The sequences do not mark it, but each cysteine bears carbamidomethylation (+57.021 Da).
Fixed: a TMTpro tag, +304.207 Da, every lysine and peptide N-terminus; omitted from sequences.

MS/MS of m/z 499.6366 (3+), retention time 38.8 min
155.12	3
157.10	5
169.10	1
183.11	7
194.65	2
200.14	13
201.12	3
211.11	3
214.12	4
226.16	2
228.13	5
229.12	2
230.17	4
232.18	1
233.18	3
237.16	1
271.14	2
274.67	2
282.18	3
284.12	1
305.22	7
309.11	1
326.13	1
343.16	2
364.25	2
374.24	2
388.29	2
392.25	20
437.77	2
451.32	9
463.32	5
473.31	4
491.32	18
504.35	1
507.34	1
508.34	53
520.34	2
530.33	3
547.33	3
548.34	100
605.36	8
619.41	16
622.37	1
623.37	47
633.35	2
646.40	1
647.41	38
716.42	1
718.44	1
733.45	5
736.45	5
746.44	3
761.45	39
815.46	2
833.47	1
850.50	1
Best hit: RSNVLGDK
Posterior probability: 35%
Lower-ranked matches: RSNVLDGK, 5%; anything else, 60%
Two adjacent residues could be the other way round.
Observed mass: 1495.888 Da
Interpreted peaks for the leading candidate: 214.12 -> internal-NV, 226.16 -> y1^2+, 274.67 -> b2^2+, 437.77 -> b5^2+, 451.32 -> y1, 520.34 -> a2, 530.33 -> b2-H2O, 548.34 -> b2, 605.36 -> y3-H2O, 623.37 -> y3, 718.44 -> y4-H2O, 736.45 -> y4, 761.45 -> b4

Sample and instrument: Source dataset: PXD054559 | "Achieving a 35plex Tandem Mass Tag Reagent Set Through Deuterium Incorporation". In terms of species, the sample is from Homo sapiens. The study extends TMTpro isobaric tagging to a 35-plex set by adding deuterium-containing reporter variants, normalising non-deuterated and deuterated channels as separate sub-plexes joined by a bridge channel. The approach was applied to compare protein expression between human cell lines and to a cysteine chemoproteomics experiment for compounds binding Pin1 cysteine-113. Experimental condition: material: cells. The digest was prepared with trypsin. Fragmentation type: HCD.